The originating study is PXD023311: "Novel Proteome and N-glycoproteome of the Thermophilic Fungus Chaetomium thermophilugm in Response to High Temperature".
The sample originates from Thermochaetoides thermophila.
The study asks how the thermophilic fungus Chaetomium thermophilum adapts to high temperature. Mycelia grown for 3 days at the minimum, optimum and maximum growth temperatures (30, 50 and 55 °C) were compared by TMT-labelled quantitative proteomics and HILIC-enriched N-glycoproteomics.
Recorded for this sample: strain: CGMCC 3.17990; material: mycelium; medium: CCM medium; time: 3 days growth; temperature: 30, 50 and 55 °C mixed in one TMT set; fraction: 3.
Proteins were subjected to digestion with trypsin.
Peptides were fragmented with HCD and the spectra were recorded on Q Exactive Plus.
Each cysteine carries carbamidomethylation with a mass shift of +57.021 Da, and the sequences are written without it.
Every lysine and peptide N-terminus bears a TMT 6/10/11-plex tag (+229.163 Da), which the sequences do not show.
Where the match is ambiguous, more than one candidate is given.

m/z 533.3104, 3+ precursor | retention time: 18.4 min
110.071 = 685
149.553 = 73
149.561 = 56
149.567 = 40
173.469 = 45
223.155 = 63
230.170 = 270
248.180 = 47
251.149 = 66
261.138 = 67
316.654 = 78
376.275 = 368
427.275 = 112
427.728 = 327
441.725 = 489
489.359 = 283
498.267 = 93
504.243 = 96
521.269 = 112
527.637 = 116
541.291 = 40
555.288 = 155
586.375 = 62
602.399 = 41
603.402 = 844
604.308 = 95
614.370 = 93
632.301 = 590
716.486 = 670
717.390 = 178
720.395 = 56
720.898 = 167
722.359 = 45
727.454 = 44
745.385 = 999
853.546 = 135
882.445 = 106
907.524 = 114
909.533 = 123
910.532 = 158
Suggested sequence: NCQLHLNLK
ID confidence: firm
Chemical formula: C64[13C]8H122N18[15N]2O18S; Error: -5.1 ppm; Share of listed intensity explained: 79%; Protein: Secreted protein (CTHT_0010820, G0S0Q1); Organism: Chaetomium thermophilum; Observed mass: 1596.909 Da
Peak annotations:
- 745.385: b4
- 603.402: y3
- 110.071: imm(H)
- 716.486: y4
- 632.301: b3
- 441.725: b5 2+
- 376.275: y1
- 489.359: y2
- 230.170: cleaved tag
- 717.390: a4
- 555.288: b7 2+
- 853.546: y5
- 527.637: prec-NH3 3+
- 427.275: y5 2+
- 882.445: b5
- 504.243: b2
- 604.308: a3
- 498.267: b6 2+
- 251.149: int(LH)
- 223.155: int(LH-CO)
- 586.375: y3-NH3